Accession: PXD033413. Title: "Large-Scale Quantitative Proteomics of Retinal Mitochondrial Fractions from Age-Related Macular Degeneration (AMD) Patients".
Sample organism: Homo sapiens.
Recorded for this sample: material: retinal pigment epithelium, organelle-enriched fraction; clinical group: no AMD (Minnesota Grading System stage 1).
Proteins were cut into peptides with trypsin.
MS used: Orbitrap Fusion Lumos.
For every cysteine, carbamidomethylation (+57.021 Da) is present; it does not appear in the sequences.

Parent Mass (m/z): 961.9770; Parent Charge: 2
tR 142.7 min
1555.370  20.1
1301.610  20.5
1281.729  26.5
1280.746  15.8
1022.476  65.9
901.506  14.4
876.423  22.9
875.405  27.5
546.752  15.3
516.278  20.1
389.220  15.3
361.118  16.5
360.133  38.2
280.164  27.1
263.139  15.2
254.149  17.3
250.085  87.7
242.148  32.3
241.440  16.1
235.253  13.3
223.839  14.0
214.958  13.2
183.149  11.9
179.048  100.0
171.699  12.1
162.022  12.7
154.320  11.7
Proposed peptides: {"GPVYVACQFPISLLQAC": "90%"}
Chemical formula: C87H135N21O24S2; Error: -1.9 ppm; Bonds covered: 6 of 16; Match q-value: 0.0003; Protein: Sodium/potassium-transporting ATPase subunit beta-3 (ATP1B3, P54709); Position in protein: 138-154; Precursor neutral mass: 1921.939 Da; Specificity: one end was not made by the enzyme
Matched peaks: 179.048 is y1, 242.148 is internal-LQ, 250.085 is y2, 254.149 is b3, 263.139 is internal-VY, 360.133 is y3-H2O, 361.118 is y3-NH3, 516.278 is b5, 875.405 is b8, 1022.476 is b9